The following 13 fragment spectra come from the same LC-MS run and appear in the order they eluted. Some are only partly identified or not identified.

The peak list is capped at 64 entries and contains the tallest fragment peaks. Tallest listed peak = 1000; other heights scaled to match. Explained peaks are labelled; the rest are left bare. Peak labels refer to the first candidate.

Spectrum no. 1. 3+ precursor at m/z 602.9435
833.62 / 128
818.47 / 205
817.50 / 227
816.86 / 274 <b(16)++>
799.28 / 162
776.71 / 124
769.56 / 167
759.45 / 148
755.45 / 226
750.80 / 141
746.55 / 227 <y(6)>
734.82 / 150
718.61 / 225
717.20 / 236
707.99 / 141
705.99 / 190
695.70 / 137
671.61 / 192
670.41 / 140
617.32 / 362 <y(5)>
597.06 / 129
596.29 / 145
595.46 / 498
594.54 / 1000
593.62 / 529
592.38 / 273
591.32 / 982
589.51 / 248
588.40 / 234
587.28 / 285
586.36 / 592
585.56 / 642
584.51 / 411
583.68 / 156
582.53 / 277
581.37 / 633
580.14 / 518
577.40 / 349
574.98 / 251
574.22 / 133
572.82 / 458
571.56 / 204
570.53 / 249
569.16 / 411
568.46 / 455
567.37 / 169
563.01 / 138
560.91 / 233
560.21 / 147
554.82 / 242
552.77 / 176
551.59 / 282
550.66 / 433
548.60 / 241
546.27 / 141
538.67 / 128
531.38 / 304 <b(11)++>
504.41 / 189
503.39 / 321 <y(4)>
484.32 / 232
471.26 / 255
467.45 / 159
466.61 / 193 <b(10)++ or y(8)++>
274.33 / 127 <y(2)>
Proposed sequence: KGTDAETDGGEENQTVR
Est. probability: 75%
Neutral mass: 1805.809 Da

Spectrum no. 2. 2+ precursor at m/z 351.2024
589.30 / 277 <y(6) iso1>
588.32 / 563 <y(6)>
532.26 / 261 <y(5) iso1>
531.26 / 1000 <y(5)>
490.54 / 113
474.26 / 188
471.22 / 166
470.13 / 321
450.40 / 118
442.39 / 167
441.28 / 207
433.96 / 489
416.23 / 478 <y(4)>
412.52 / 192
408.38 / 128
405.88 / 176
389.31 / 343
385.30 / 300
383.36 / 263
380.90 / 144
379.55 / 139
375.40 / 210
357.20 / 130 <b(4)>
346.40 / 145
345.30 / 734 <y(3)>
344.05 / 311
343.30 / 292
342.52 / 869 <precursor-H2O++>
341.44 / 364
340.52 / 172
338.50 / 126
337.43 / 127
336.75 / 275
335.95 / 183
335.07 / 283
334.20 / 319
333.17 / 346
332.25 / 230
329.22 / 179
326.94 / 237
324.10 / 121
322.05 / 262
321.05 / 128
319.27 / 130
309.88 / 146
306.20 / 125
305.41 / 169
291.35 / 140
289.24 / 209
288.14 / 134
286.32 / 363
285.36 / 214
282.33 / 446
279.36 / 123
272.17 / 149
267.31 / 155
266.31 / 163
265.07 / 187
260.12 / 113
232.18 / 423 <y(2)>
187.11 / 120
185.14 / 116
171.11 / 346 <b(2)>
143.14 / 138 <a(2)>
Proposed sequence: LGDAIGR
Est. probability: 75%
Neutral mass: 700.390 Da

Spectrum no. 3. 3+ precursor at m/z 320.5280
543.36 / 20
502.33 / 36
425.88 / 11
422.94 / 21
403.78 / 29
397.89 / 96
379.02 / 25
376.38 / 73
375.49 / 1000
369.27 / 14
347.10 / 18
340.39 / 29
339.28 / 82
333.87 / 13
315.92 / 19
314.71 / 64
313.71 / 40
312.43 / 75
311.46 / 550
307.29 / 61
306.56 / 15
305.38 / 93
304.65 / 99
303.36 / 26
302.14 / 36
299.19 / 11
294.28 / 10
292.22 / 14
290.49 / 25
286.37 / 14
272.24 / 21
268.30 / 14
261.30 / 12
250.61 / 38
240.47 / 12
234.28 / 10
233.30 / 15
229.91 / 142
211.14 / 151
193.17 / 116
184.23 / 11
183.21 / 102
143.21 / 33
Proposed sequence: no peptide assigned
Neutral mass: 958.562 Da

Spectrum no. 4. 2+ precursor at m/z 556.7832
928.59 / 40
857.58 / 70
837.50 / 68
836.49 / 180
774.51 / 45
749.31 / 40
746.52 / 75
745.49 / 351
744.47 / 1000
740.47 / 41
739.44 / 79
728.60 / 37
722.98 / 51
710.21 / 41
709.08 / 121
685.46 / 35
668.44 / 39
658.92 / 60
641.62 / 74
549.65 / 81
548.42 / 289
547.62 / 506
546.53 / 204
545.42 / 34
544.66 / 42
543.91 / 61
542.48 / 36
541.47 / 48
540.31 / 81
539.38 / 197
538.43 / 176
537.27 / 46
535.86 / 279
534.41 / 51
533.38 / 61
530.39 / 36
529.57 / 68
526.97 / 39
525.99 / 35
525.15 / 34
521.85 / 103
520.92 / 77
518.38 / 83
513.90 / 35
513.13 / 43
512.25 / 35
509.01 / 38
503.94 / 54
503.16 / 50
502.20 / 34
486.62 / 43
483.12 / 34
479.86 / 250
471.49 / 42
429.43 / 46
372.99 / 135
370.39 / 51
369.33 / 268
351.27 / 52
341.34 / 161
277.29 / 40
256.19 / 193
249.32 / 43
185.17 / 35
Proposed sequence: unassigned
Neutral mass: 1111.552 Da

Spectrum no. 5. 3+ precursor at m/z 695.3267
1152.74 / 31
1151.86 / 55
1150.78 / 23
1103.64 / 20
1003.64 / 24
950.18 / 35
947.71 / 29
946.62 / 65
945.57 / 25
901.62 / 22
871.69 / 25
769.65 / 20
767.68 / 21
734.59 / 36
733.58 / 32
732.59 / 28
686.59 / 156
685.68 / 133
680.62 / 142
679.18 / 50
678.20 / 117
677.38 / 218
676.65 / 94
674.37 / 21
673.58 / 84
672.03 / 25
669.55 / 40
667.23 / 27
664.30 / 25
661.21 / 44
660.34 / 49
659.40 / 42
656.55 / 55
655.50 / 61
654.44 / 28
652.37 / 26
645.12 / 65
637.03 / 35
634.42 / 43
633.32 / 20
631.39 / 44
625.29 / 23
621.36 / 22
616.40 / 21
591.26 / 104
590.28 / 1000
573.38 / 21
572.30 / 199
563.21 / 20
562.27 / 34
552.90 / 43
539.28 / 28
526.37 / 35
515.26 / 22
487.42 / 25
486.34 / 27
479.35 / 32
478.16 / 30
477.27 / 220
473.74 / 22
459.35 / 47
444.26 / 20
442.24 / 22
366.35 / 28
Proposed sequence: no confident match
Neutral mass: 2082.958 Da

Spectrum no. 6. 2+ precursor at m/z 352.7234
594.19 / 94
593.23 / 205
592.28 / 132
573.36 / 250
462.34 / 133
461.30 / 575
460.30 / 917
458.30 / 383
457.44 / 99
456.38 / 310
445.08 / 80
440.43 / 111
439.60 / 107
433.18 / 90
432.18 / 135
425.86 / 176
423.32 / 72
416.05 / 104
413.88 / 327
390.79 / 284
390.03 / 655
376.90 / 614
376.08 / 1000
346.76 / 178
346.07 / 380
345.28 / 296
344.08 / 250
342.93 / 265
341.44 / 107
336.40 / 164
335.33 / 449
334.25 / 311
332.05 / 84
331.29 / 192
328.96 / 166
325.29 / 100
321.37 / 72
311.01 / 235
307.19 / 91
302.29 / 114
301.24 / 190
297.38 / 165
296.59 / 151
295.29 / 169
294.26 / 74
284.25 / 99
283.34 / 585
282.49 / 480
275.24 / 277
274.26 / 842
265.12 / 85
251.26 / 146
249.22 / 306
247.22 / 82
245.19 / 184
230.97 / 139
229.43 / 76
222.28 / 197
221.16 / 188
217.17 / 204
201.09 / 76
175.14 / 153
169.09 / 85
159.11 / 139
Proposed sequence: no confident match
Neutral mass: 703.432 Da

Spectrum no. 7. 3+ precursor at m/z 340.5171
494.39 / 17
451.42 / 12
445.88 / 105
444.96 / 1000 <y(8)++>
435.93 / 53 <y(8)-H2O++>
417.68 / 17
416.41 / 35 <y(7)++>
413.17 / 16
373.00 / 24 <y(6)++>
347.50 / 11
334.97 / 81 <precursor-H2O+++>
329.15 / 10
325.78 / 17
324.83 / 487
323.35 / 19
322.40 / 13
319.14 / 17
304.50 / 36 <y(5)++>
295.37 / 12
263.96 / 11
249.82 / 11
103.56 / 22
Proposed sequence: MGSHLFSLK
Est. probability: 99%
PTMs: none | Share of listed intensity explained: 61% | Cleavages seen: 4 of 8 | Neutral mass: 1018.529 Da

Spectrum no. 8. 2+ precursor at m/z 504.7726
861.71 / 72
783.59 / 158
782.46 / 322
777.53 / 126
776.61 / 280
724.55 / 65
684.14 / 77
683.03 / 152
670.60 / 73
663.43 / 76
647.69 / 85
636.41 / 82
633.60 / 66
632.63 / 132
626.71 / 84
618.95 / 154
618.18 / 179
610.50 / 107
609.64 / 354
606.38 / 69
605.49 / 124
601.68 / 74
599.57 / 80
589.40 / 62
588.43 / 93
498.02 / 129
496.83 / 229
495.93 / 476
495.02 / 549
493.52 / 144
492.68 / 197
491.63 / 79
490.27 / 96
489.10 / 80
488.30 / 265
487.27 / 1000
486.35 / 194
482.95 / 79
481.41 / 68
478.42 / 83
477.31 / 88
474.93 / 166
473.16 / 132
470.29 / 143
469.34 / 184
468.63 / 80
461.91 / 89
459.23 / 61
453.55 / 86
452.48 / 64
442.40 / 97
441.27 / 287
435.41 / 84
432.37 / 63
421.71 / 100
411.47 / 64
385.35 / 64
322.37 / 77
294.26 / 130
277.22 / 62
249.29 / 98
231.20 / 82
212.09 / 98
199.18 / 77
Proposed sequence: no peptide assigned
Neutral mass: 1007.531 Da

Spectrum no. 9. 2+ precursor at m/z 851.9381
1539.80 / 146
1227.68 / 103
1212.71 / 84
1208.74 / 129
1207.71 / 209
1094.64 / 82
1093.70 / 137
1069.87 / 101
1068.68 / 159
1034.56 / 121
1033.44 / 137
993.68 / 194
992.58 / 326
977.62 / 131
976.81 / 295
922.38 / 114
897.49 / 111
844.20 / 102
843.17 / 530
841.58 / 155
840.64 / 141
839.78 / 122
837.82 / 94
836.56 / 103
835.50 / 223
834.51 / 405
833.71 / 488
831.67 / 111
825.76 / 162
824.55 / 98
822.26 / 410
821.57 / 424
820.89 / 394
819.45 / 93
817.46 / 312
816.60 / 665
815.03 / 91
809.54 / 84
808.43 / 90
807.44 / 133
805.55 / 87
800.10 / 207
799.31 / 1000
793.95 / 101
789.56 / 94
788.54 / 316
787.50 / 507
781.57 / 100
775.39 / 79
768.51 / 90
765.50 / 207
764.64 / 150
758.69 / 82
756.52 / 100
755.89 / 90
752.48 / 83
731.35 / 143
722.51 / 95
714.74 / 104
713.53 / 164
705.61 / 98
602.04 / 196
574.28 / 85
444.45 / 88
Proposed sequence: none found
Neutral mass: 1701.862 Da

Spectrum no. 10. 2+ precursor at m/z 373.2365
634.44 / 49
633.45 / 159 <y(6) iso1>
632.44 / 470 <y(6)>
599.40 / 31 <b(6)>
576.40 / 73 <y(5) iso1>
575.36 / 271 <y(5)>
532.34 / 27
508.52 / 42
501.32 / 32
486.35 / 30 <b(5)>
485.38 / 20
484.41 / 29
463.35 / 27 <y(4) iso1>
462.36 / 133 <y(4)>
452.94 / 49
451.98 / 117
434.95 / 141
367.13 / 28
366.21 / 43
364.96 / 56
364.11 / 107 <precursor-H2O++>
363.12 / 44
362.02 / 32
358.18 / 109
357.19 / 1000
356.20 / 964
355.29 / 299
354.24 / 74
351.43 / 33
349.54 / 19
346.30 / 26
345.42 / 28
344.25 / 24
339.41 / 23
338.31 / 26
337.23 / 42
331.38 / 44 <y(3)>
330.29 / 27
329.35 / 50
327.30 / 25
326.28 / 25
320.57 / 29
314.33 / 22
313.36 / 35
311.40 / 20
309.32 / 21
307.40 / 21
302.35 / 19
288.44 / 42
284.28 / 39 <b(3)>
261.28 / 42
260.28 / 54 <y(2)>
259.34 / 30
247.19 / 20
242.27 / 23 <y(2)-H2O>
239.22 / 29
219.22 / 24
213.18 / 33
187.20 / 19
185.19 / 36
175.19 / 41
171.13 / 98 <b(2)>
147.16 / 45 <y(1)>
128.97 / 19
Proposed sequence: IGLMALK
Est. probability: 99%
PTMs: none | Share of listed intensity explained: 29% | Cleavages seen: 6 of 6 | Neutral mass: 744.458 Da

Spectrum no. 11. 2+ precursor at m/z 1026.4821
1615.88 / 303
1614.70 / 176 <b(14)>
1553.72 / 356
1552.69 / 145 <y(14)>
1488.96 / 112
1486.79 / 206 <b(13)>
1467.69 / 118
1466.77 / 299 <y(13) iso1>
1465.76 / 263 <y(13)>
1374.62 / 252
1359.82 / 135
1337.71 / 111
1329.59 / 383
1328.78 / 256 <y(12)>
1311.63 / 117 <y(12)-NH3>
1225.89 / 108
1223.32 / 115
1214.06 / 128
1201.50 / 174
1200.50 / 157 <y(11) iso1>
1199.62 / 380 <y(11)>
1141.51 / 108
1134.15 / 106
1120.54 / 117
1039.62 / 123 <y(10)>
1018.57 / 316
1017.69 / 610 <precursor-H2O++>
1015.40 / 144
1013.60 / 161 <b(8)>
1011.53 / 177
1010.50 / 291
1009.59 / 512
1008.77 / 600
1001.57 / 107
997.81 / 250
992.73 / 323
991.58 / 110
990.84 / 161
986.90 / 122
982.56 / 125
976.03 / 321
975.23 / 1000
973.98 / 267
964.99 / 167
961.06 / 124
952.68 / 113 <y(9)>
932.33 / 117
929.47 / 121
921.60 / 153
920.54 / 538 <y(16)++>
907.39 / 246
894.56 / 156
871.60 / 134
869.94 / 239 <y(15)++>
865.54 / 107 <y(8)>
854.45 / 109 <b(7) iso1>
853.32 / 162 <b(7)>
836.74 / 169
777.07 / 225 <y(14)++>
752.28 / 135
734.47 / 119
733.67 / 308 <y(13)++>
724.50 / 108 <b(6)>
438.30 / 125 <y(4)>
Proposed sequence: VLTWSHEC[Carbamidomethyl]SSGELQGSFK
Est. probability: 99%
PTMs: carbamidomethylation on C8 | Share of listed intensity explained: 35% | Cleavages seen: 11 of 17 | Neutral mass: 2050.950 Da

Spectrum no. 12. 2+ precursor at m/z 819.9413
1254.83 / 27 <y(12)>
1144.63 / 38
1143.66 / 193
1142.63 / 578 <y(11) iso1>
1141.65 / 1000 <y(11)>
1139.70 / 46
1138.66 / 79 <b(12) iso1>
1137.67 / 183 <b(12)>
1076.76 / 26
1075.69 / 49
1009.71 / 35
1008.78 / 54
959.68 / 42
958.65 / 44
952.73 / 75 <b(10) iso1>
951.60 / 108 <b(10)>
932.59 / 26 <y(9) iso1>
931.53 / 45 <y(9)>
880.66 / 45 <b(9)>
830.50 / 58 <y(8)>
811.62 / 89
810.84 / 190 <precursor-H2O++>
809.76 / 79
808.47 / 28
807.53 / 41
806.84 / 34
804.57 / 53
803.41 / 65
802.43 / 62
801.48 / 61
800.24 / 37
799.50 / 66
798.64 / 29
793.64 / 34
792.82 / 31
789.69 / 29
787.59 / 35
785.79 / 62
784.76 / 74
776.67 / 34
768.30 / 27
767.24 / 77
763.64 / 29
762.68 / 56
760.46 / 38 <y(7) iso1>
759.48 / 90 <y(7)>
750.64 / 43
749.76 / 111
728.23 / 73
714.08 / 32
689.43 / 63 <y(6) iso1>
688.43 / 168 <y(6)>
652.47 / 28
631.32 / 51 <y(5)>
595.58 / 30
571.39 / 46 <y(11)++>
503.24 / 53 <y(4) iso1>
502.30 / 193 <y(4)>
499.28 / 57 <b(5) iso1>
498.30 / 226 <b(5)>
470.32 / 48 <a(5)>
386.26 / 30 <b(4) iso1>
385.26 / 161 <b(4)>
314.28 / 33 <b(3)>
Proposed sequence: AIEAIPLTAAGEPTER
Est. probability: 99%
PTMs: none | Share of listed intensity explained: 65% | Cleavages seen: 9 of 15 | Neutral mass: 1637.868 Da

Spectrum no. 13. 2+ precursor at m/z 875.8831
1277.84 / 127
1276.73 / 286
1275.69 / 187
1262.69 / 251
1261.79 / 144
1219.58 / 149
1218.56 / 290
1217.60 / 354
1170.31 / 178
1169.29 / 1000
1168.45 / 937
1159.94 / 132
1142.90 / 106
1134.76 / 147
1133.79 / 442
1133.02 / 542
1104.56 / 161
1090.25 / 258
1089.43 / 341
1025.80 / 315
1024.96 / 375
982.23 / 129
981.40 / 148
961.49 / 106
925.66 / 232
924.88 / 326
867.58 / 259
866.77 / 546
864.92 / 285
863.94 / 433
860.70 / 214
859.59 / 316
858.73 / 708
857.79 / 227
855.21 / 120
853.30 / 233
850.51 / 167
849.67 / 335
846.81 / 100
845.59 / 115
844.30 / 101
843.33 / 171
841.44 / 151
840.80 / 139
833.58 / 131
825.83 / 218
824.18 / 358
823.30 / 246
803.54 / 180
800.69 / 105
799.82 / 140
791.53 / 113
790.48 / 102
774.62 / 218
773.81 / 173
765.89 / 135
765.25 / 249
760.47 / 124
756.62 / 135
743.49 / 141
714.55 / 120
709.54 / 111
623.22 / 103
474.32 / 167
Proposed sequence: none found
Neutral mass: 1749.752 Da

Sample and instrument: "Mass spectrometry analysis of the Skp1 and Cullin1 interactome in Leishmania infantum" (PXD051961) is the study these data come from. Species of origin: Leishmania infantum. Promastigote NP-40 lysates (20 mg protein) immunoprecipitated with anti-myc beads, on-bead trypsin digestion, C18 StageTip desalting; EASY-nLC PicoFrit C18 65 min gradient, Orbitrap Velos DDA top20 CID; Proteome Discoverer/Sequest. Sample details: material: promastigote cells; genotype: 3xmyc-mCherry::CUL1 tagged; treatment: anti-myc pull-down, bait CUL1; extract: anti-myc immunoprecipitate, on-bead tryptic digest. The peptides come from proteins digested with trypsin. How were the spectra acquired? On LTQ Orbitrap Velos, using CID. Expect fragment mass errors of up to 0.5 m/z.